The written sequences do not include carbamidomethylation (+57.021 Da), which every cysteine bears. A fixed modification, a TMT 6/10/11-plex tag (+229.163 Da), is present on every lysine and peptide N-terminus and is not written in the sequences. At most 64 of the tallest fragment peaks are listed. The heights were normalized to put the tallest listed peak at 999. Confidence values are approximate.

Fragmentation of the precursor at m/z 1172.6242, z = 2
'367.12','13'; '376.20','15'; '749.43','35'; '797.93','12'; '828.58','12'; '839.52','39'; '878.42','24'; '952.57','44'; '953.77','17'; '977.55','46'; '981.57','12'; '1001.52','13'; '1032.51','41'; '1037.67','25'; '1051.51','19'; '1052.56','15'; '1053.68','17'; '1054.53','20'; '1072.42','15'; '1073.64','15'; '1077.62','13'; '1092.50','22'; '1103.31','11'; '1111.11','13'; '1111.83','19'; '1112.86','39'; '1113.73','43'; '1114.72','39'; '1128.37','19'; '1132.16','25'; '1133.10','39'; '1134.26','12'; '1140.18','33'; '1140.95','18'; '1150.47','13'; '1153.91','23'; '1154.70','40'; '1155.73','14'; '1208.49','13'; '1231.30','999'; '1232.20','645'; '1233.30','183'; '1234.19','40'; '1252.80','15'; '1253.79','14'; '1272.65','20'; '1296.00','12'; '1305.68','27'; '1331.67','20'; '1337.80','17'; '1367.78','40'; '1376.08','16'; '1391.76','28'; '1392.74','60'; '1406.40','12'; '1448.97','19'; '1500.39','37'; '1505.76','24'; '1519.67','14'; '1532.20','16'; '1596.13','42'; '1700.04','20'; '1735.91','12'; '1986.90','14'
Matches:
1. HELTEISNVDVETQSGK (prob. 0.90)
Explained intensity: 11%
Bonds covered: 7 of 16
Order not fixed by the main ion series: H1-E5, N8-V9, T13-K17
Annotation:
749.43: y5
878.42: y6
977.55: y7
1092.50: y8
1305.68: y10
1392.74: y11
1505.76: y12
839.52: b5
952.57: b6
1367.78: b10

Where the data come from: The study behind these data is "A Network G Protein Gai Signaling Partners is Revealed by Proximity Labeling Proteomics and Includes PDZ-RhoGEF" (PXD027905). Sampled organism(s): Homo sapiens. The digesting enzyme was trypsin. The instrument in this experiment was Orbitrap Fusion; ions were fragmented by CID. Expect fragment mass errors of up to 0.5 m/z.